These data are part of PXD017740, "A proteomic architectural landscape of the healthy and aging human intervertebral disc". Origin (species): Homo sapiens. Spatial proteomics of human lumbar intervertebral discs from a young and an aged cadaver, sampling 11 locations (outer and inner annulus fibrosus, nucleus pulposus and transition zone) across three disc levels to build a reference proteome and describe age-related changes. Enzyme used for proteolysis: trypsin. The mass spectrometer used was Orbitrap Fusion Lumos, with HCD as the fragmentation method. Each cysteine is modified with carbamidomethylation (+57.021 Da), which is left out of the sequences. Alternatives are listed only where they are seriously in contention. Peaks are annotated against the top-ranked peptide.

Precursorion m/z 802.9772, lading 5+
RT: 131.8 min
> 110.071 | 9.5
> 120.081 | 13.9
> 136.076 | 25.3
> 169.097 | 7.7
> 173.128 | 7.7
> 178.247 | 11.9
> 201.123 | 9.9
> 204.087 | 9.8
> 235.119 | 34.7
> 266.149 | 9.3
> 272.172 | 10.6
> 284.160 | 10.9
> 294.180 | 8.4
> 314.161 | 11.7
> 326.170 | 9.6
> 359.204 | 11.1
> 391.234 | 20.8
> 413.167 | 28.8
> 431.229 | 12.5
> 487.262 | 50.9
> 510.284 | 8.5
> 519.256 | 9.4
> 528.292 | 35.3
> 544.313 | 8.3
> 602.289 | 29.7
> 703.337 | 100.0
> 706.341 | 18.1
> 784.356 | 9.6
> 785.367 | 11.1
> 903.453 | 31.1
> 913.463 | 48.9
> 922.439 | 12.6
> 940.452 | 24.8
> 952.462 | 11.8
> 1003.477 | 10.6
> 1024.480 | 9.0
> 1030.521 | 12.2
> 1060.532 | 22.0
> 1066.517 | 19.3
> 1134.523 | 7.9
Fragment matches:
Imm-H 110.071
Imm-F 120.081
Imm-Y 136.076
int(PA) 169.097
int(TV-CO) 173.128
int(TV) 201.123
b2+ 235.119
y2+ 272.172
int(PPV) 294.180
b3-H2O+ 314.161
y3+ 359.204
int(PPPV) 391.234
int(PAED) 413.167
y4+ 487.262
b5-H2O+ 510.284
b10++ 519.256
b5+ 528.292
y5+ 602.289
y6+ 703.337
y8+ 903.453
b9-H2O+ 922.439
b9+ 940.452
y17++ 952.462
prec++++ 1003.477
y28+++ 1024.480
y9+ 1066.517
Leading candidate: HPPPVPAEDPAAFSM[Oxidation]LAPLDPLGHNYGVYTVTDQSPR with a calcium ion in place of two protons (+37.947 Da); the site is not settled
ID confidence: 25%
Other candidates: HPPPVPAEDPAAFSMLAP[Oxidation]LDPLGHNYGVYTVTDQSPR + a calcium ion in place of two protons (+37.947 Da) (site open) - 10%
Precursor neutral mass: 4009.850 Da